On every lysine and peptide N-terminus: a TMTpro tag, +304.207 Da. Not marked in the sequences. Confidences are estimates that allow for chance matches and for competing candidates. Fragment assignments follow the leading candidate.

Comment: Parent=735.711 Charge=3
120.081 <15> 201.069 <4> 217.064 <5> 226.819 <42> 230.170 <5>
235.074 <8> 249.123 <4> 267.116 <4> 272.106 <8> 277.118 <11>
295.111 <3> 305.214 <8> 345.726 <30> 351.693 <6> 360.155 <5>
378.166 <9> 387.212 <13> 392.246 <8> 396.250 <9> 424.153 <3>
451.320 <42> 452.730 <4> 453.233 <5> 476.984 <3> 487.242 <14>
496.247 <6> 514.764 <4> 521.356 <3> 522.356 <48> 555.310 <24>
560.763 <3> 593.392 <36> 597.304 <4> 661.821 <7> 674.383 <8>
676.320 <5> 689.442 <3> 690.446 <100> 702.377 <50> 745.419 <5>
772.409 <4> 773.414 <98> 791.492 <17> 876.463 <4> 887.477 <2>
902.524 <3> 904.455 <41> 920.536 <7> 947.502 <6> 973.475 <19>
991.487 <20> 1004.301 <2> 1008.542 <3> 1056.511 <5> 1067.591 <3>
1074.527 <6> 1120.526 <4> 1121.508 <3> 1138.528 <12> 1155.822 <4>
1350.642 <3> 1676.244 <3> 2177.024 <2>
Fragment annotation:
y(4)	690.446
b(4)	773.414
b(3)	702.377
y(2)	522.356
y(1)	451.320
b(5)	904.455
y(3)	593.392
y(4)^2	345.726
b(2)	555.310
b(6)	991.487
b(6)-H2O	973.475
y(5)	791.492
F immonium	120.081
b(7)	1138.528
int(FE)	277.118
y(5)^2	396.250
int(FET)	378.166
tag ion	305.214
int(SM[+15.9949])	235.074
a(3)	674.383
b(1)	392.246
y(6)	920.536
b(7)-CH4SO	1074.527
a(4)	745.419
int(FET-H2O)	360.155
int(SM[+15.9949]-H2O)	217.064
int(FE-CO)	249.123
a(5)	876.463
int(M[+15.9949]F-CO)	267.116
y(6)-H2O	902.524
int(M[+15.9949]FE)	424.153
int(M[+15.9949]F)	295.111
b(9)-CH4SO	1350.642
Likeliest peptide: SYFAMSM[+15.9949]FETPAAK
Reliability: 0.99
Elemental formula: C88[13C]14H155N17[15N]4O28S2 | Calculated mass: 2204.1143 Da | Intensity explained: 78% | Protein: Fibronectin type-III domain-containing protein (Bd3610, Q6MHD9) | Organism: Bdellovibrio bacteriovorus | Measured neutral mass: 2204.111 Da | Order taken from the database: none

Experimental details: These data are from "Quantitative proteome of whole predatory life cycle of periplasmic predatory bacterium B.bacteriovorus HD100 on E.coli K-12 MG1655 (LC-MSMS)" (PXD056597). Species: Bdellovibrio bacteriovorus HD100. Sample details: strain: HD100 and K-12 MG1655; material: cell pellet; genotype: wild type; medium: Ca/HEPES buffer. Digested with trypsin. Which instrument? Orbitrap Fusion Lumos.